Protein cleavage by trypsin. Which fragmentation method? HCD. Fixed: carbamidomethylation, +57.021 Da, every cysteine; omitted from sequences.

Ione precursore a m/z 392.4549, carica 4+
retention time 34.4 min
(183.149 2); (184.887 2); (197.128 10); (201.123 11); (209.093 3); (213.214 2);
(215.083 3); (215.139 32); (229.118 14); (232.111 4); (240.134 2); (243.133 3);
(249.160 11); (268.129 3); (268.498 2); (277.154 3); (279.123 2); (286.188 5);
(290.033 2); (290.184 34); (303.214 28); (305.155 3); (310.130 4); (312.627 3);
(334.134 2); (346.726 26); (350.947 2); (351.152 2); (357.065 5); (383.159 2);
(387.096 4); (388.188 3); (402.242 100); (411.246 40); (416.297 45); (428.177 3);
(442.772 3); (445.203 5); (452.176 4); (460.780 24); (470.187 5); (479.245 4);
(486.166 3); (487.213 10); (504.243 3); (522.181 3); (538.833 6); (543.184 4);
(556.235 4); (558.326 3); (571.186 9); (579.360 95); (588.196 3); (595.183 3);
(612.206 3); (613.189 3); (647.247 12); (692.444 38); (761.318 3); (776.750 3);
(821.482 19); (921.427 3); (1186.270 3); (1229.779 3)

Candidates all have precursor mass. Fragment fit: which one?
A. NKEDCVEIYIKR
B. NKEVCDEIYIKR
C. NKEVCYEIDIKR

It is A, NKEDCVEIYIKR. The b and y ion matches total 11 for A, 8 for B and 2 for C.

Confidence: secure, 99%
Fragment annotation:
m/z 201.123: VE-CO internal
m/z 215.139: EI-CO internal
m/z 229.118: VE internal
m/z 243.133: EI internal
m/z 249.160: IY-CO internal
m/z 277.154: IY internal
m/z 286.188: y2-NH3+
m/z 290.184: y4++
m/z 303.214: y2+
m/z 346.726: y5++
m/z 402.242: y6-H2O++
m/z 411.246: y6++
m/z 416.297: y3+
m/z 460.780: y7++
m/z 470.187: b4-NH3+
m/z 487.213: b4+
m/z 579.360: y4+
m/z 647.247: b5+
m/z 692.444: y5+
m/z 821.482: y6+